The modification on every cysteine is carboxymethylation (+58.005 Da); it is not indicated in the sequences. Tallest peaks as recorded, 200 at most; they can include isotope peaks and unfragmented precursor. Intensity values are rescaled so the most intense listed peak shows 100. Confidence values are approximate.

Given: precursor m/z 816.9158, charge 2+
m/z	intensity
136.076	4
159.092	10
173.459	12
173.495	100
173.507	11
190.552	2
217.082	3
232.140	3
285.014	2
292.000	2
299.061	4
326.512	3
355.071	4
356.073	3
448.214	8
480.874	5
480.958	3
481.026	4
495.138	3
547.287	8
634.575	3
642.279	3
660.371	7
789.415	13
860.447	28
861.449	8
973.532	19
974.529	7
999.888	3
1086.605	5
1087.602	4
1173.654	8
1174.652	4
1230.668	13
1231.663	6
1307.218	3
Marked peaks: {"232.14": "y2", "448.21": "y4", "547.29": "y5", "660.37": "y6", "789.42": "y7", "860.45": "y8", "973.53": "y9", "1086.61": "y10", "1173.65": "y11", "1230.67": "y12", "217.08": "b2", "159.09": "Imm-W", "861.45": "y8 13C", "974.53": "y9 13C", "1087.60": "y10 13C", "1174.65": "y11 13C", "1231.66": "y12 13C"}
Best hit: SEWGSLLAELVSEGR
Match confidence: very strong
PTMs: none
Mass error: +0.9 ppm
Share of listed intensity explained: 47%
Neutral mass: 1631.817 Da

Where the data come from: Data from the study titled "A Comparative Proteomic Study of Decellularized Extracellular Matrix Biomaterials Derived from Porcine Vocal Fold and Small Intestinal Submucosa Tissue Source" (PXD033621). The origin of the sample is Sus scrofa. Conditions of this sample: material: vocal fold; treatment: native (not decellularized). Proteins were subjected to digestion with trypsin. Instrument = Orbitrap Fusion.